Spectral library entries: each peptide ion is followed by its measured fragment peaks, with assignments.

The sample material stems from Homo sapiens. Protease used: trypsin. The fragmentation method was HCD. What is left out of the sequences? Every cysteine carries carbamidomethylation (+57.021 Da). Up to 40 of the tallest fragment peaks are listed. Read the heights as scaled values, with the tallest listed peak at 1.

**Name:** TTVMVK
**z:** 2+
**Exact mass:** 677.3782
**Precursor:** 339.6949
m/z, Intensity, annotation
112.0758, 0.129, 
129.1020, 0.365, y1-H2O
130.0860, 0.944, y1-NH3
141.0654, 0.025, 
147.1124, 0.564, y1
155.1174, 0.087, 
157.0968, 0.308, 
159.0763, 0.074, 
173.1282, 0.169, TV-CO internal
175.1073, 0.706, a2
183.1122, 0.059, TV-H2O internal
185.0916, 0.214, b2-H2O
201.1228, 0.185, TV internal
203.1021, 0.330, b2
203.1210, 0.324, VM-CO internal
212.1390, 0.059, 
228.1702, 0.099, y2-H2O
231.1155, 0.510, VM internal
240.1338, 0.086, 
246.1805, 0.728, y2
256.0019, 0.042, 
284.0091, 0.068, 
284.1593, 0.125, b3-H2O
287.1427, 0.025, 
302.1696, 0.087, b3
308.6771, 0.480, 
314.1520, 0.041, TVM-H2O internal
330.1838, 0.063, VMV internal
330.6910, 0.026, precursor-H2O^2
332.1623, 0.198, TVM internal
342.1472, 0.041, 
371.1736, 0.083, 
377.2207, 0.635, y3
403.7235, 0.025, 
431.2298, 0.046, TVMV internal
476.2890, 1.000, y4
478.2893, 0.056, 
559.3281, 0.050, y5-H2O
577.3365, 0.553, y5
587.3226, 0.050, 
Probability: 99%